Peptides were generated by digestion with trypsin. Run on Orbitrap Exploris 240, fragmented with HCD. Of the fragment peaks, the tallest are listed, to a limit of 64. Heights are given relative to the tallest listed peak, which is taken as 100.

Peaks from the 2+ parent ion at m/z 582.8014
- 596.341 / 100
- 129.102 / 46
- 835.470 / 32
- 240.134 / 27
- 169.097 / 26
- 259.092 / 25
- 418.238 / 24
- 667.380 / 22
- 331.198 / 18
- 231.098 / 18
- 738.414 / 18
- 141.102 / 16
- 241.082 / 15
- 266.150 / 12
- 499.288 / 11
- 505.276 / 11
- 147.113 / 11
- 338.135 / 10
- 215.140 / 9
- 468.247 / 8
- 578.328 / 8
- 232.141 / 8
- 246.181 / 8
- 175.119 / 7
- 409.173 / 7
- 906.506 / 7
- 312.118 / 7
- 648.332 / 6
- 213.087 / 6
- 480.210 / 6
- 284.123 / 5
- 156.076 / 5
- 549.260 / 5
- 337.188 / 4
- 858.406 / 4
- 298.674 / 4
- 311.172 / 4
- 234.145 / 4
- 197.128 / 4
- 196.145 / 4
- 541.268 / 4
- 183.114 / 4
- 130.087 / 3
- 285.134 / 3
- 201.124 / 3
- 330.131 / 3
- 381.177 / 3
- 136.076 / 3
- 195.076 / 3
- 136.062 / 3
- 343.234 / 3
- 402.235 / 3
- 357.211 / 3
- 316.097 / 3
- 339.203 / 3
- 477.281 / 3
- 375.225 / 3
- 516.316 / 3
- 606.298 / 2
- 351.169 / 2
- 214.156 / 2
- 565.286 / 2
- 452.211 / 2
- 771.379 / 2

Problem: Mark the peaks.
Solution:
y1: 147.113
y2: 234.145
y3: 331.198
y4: 402.235
y5: 499.288
y6: 596.341
y6²⁺: 298.674
y7: 667.380
y8: 738.414
y9: 835.470
y9²⁺: 418.238
y10: 906.506
b2: 259.092
b3: 330.131
y1-H2O: 129.102
y1-NH3: 130.087
y6-H2O: 578.328
b2-H2O: 241.082
b3-H2O: 312.118
b4-H2O: 409.173
b5-H2O: 480.210
a2: 231.098
AP-CO internal: 141.102
AP internal: 169.097
APA internal: 240.134
APP internal: 266.150
APAA internal: 311.172
PAAP internal: 337.188
PAAPPA internal: 505.276

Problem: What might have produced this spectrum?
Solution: EEAPAAPPAPSK 99%